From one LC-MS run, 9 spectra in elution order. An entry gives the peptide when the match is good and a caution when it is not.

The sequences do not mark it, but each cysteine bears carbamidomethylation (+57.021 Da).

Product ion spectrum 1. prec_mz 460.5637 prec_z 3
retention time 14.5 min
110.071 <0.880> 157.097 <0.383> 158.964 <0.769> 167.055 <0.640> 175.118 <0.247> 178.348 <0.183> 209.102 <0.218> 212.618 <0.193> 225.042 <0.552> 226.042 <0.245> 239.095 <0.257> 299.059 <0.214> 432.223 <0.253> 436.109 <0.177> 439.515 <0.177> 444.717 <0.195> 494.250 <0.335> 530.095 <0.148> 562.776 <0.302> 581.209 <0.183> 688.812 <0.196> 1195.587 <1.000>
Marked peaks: 175.118 y1 +R, 444.717 y7^2, 494.250 y8^2 +V, 562.776 y9^2 +H, 1195.587 y10 +A, 157.097 a2, 209.102 int. AH, 110.071 immonium H
Top candidate: SPAHVQGEENRR
Confidence: 0.90
Other contenders: -
Calculated mass: 1378.6702 Da
Precursor error: -0.7 ppm

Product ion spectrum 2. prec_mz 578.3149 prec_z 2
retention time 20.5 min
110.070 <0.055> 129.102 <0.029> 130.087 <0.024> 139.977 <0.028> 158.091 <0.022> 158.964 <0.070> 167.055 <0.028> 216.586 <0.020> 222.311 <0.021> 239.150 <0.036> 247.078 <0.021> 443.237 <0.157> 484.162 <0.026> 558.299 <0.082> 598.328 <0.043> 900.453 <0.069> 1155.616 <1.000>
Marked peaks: 558.299 y6, 900.453 y10, 598.328 b6, 158.091 y1-17, 443.237 y5-18, 239.150 b2-17, 1155.616 prec
Top candidate: VRGEGVPAASGR
Confidence: 0.60
Other contenders: none of these (prob. 0.40)

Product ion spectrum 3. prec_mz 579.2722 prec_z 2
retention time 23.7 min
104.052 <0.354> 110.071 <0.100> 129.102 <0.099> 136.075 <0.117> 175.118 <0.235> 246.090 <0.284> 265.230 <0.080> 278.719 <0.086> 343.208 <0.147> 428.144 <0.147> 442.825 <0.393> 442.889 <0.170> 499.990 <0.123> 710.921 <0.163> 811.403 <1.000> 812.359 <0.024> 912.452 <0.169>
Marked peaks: 175.118 y1 +R, 343.208 y3 +PA, 811.403 y7, 912.452 y8 +T, 246.090 b2 +MN, 104.052 immonium M
Top candidate: MNTPEQNPAR
Confidence: 0.90
Other contenders: -
Calculated mass: 1156.5295 Da
Precursor error: +0.3 ppm

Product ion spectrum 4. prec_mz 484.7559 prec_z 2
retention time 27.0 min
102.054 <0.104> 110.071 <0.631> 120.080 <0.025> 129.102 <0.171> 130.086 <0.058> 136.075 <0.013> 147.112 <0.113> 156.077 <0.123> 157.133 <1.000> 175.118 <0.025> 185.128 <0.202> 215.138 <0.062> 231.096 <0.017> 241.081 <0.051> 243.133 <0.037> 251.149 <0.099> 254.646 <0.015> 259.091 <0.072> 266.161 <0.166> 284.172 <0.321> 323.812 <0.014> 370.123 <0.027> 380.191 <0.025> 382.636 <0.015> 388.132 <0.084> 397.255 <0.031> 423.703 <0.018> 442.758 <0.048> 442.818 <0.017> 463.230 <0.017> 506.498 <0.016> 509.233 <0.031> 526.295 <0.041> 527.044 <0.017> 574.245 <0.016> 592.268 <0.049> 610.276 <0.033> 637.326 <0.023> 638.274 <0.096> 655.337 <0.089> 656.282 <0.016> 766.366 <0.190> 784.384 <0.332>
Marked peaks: 147.112 y1 +K, 284.172 y2 +H, 397.255 y3 +L, 526.295 y4 +E, 655.337 y5 +E, 784.384 y6 +E, 185.128 b2 +AL, 129.102 y1-18, 130.086 y1-17, 266.161 y2-18, 254.646 y4-18^2, 637.326 y5-18, 766.366 y6-18, 157.133 a2, 215.138 int. LE-28, 231.096 int. EE-28, 241.081 int. EE-18, 243.133 int. LE, 251.149 int. LH, 259.091 int. EE, 370.123 int. EEE-18, 380.191 int. ELH, 388.132 int. EEE, 509.233 int. EELH, 102.054 immonium E, 110.071 immonium H
Top candidate: ALEEELHK
Confidence: 0.99
Other contenders: -
Calculated mass: 967.4975 Da
Precursor error: -0.2 ppm

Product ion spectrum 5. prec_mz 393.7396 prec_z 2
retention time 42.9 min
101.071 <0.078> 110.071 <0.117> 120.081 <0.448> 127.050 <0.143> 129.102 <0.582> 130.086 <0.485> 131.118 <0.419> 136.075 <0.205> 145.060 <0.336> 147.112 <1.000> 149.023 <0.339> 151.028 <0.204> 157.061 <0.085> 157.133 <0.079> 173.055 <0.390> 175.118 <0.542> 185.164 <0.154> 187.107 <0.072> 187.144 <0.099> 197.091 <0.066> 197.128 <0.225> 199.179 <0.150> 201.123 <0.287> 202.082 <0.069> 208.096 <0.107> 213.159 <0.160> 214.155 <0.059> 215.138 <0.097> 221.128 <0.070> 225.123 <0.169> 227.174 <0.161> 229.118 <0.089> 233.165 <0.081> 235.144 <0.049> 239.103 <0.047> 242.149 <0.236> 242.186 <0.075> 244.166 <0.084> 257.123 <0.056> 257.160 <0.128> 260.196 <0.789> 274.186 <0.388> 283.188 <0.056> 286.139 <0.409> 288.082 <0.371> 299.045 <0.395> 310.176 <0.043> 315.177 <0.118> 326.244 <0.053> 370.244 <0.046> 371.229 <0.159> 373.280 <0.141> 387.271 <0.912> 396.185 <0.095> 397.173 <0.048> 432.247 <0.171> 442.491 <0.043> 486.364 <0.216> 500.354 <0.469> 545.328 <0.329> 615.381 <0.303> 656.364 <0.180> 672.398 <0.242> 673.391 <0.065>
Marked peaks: 147.112 y1 +K, 260.196 y2 +I, 432.247 y4 +GD, 545.328 y5 +L, 673.391 y6 +Q, 242.149 b2 +LQ, 129.102 y1-18, 130.086 y1-17, 242.186 y2-18, 656.364 y6-17, 225.123 b2-17, 214.155 a2, 286.139 int. LGD, 101.071 immonium Q
Top candidate: LQLGDIK
Confidence: 0.99
Other contenders: -
Calculated mass: 785.4647 Da
Precursor error: -0.1 ppm
Likely co-fragmented peptide: DGDILVR (2+), giving 173.055 b2, 175.118 y1, 274.186 y2, 288.082 b3, 387.271 y3, 500.354 y4, 615.381 y5, 672.398 y6

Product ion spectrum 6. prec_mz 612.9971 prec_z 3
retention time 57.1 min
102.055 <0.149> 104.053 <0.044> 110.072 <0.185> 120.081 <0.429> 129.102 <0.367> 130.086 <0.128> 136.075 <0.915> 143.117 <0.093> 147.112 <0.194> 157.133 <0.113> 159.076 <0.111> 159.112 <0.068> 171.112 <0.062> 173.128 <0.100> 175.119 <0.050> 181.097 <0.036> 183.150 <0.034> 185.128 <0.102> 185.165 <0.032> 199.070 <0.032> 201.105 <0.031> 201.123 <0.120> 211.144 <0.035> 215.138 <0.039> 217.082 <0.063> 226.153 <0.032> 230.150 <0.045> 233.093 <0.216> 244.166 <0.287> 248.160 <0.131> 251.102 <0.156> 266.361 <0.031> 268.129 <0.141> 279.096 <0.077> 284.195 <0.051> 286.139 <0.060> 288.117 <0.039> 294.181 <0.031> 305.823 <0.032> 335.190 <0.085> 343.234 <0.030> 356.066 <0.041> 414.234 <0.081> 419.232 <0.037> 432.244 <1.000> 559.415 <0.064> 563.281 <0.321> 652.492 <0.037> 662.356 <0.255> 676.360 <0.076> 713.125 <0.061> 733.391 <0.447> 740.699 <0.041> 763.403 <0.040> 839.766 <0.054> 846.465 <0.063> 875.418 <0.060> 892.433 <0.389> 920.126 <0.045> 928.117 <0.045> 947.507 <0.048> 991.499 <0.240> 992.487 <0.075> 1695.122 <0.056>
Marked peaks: 147.112 y1 +K, 248.160 y2 +T, 335.190 y3 +S, 432.244 y4 +P, 563.281 y5 +M, 662.356 y6 +V, 733.391 y7 +A, 846.465 y8 +L, 676.360 b6, 763.403 b7 +S, 892.433 b8 +E, 991.499 b9 +V, 129.102 y1-18, 130.086 y1-17, 230.150 y2-18, 414.234 y4-18, 875.418 b8-17, 143.117 int. AV-28, 157.133 int. LA-28, 159.076 int. SA, 171.112 int. AV, 173.128 int. IS-28, 185.128 int. LA, 199.070 int. ES-18, 201.123 int. IS, 217.082 int. ES, 268.129 int. PST-18, 284.195 int. VLA, 286.139 int. PST, 288.117 int. SAE, 102.055 immonium E, 104.053 immonium M, 120.081 immonium F
Top candidate: KFISAESEVLAVMPSTK
Confidence: 0.99
Other contenders: -
Calculated mass: 1835.9703 Da
Precursor error: -0.4 ppm

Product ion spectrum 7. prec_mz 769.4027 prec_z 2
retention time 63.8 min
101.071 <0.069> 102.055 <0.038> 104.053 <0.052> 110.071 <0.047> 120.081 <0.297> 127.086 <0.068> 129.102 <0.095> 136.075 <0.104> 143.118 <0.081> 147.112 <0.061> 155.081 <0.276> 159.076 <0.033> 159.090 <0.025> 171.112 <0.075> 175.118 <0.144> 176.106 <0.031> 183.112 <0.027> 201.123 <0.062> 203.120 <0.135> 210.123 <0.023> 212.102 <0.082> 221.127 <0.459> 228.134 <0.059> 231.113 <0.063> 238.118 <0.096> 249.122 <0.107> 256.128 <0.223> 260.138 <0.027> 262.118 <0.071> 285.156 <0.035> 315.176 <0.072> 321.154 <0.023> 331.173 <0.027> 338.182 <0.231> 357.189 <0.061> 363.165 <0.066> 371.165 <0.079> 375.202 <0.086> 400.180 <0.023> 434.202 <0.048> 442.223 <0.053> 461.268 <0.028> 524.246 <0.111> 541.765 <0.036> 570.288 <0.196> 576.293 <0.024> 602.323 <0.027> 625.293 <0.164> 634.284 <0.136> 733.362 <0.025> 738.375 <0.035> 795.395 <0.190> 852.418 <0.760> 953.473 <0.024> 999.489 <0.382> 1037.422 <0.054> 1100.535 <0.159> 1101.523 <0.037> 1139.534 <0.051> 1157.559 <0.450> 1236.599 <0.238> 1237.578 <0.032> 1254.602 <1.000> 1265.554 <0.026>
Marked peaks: 175.118 y1 +R, 338.182 y2 +Y, 524.246 y4 +GE, 625.293 y5 +T, 738.375 y6 +L, 795.395 y7 +G, 852.418 y8 +G, 999.489 y9 +F, 1100.535 y10 +T, 1157.559 y11 +G, 1254.602 y12 +P, 171.112 b2 +LG, 321.154 y2-17, 541.765 y10-18^2, 1139.534 y11-18, 1236.599 y12-18, 1237.578 y12-17, 143.118 a2, 127.086 int. PG-28, 155.081 int. PG, 159.076 int. GT, 221.127 int. TF-28, 228.134 int. GGL, 231.113 int. TF-18, 238.118 int. PGT-18, 249.122 int. TF, 256.128 int. PGT, 262.118 int. FGG, 363.165 int. GTFG, 375.202 int. FGGL, 102.055 immonium E, 120.081 immonium F, 136.075 immonium Y
Top candidate: LGIPGTFGGLTGEYR
Confidence: 0.99
Other contenders: -
Calculated mass: 1536.7936 Da
Precursor error: -1.8 ppm

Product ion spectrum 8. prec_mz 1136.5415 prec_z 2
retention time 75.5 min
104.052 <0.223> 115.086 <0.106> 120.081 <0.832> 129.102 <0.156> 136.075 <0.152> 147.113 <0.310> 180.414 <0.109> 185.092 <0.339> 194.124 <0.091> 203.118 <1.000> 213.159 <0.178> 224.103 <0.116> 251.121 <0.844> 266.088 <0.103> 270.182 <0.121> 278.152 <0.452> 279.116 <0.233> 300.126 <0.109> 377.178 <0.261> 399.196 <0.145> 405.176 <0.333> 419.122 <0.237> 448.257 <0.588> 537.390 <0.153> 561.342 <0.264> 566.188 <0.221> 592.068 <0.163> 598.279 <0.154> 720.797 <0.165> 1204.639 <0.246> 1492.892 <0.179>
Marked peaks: 147.113 y1 +K, 278.152 y2 +M, 448.257 y4 +AV, 561.342 y5 +I, 279.116 b2 +FM, 566.188 b5 +DGD, 129.102 y1-18, 251.121 a2, 185.092 int. PS, 213.159 int. VL, 270.182 int. GVI, 399.196 int. NQGV, 405.176 int. PSGY, 419.122 int. MDGD, 104.052 immonium M, 120.081 immonium F, 136.075 immonium Y
Top candidate: FMDGDPSGYVLMNQGVIAVMK
Confidence: 0.90
Other contenders: -
Calculated mass: 2271.0738 Da
Precursor error: -2.3 ppm

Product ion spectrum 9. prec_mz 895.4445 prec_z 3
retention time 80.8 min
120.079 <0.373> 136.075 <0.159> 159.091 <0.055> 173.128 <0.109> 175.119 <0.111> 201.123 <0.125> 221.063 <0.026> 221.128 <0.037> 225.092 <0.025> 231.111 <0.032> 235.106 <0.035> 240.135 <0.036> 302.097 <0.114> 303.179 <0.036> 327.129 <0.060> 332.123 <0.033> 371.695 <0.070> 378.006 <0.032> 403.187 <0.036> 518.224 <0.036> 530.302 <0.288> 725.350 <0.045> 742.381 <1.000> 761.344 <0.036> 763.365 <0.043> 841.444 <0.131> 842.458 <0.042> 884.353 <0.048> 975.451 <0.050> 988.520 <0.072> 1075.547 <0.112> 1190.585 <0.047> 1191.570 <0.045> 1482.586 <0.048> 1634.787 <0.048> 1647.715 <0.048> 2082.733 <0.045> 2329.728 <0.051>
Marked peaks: 175.119 y1 +R, 303.179 y2 +Q, 530.302 y4 +NI, 742.381 y6 +PD, 371.695 y6^2, 841.444 y7 +V, 988.520 y8 +F, 1075.547 y9 +S, 1190.585 y10 +D, 725.350 y6-17, 231.111 b2-18, 221.128 a2, 173.128 int. IS-28, 201.123 int. IS, 235.106 int. SF, 327.129 int. PDN, 120.079 immonium F, 136.075 immonium Y
Top candidate: FTLAGNVEEYGISLDSFVPDNIQR
Confidence: 0.90
Other contenders: -
Calculated mass: 2683.3130 Da
Precursor error: -0.5 ppm

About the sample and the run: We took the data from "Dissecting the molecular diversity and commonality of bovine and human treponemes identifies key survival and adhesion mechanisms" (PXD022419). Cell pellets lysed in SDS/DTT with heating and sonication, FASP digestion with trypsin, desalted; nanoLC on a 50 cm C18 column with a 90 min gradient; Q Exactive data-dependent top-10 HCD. Proteins were cut into peptides with trypsin. Data acquired on Q Exactive.